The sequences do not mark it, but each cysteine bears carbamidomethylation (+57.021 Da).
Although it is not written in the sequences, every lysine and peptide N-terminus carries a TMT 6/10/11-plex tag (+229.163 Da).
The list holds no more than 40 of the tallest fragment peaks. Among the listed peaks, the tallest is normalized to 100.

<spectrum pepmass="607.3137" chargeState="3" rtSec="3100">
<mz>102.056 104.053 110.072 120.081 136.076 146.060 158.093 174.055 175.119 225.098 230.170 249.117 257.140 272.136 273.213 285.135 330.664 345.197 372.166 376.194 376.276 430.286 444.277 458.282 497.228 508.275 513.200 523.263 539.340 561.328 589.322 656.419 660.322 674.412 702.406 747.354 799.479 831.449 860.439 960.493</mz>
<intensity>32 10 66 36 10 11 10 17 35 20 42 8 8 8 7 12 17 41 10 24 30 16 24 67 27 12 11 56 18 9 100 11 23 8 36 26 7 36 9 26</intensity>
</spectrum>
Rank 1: DIMIEELSHFSNR
Conf.: 99%
Runners-up: none found
Modifications: only the fixed ones; Formula: C76[13C]4H127N20[15N]O25S; Theoretical neutral mass: 1818.9137 Da; Explained intensity: 80%; Backbone bonds with an ion: 11 of 12; Protein: Myozenin-2 (Myoz2, Q9JJW5); Position in protein: 41-53; Organism: Mus musculus
Matched peaks: E immonium = 102.056, M immonium = 104.053, H immonium = 110.072, F immonium = 120.081, y1-NH3 = 158.093, y1 = 175.119, SH internal = 225.098, cleaved tag = 230.170, HF-CO internal = 257.140, y2-NH3 = 272.136, HF internal = 285.135, y5^2 = 330.664, b1 = 345.197, SHF internal = 372.166, y3 = 376.194, a2 = 430.286, b2 = 458.282, y4 = 523.263, a3 = 561.328, b3 = 589.322, y5 = 660.322, a4 = 674.412, b4 = 702.406, y6 = 747.354, b5 = 831.449, y7 = 860.439, b6 = 960.493

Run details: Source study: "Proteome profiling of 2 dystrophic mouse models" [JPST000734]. The sample material stems from Mus musculus. Recorded for this sample: strain: C57BL/6 background; material: tibialis anterior muscle; health: mixed: healthy and Duchenne muscular dystrophy models; time: 16 weeks of age; multiplexed genotypes: wild type, mdx, mdx52 (3 mice each); fraction: IEF fraction 54. The digestion used trypsin. Setup: Q Exactive, HCD.